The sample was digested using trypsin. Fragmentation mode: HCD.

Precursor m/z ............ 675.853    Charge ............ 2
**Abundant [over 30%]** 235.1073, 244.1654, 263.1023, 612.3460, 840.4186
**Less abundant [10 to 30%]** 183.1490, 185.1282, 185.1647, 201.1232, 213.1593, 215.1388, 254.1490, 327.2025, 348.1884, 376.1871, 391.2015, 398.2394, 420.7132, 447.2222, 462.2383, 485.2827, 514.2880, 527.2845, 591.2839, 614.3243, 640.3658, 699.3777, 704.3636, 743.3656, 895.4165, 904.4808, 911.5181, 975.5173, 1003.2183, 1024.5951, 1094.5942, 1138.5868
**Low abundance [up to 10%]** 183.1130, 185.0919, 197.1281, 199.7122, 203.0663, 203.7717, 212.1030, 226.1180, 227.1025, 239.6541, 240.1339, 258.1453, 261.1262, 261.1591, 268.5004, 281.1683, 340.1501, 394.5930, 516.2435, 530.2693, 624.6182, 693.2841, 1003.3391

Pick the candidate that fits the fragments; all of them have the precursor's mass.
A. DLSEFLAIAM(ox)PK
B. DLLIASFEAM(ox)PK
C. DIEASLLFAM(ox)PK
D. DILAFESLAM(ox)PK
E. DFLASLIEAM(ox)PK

Choose E, DFLASLIEAM(ox)PK. Matching the b and y ions to the spectrum gives 3 for A, 4 for B, 3 for C, 3 for D and 10 for E.

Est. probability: 99%
Peak assignments: a2 (235.1073), b2 (263.1023), y2 (244.1654), b3 (376.1871), y8 (904.4808), y9 (975.5173), y6 (704.3636), y6-CH4SO (640.3658), y3 (391.2015), y9-CH4SO (911.5181), y5 (591.2839), y4 (462.2383), y4-CH4SO (398.2394), y5-CH4SO (527.2845), b4 (447.2222), y3-CH4SO (327.2025), a3 (348.1884), b5-H2O (516.2435)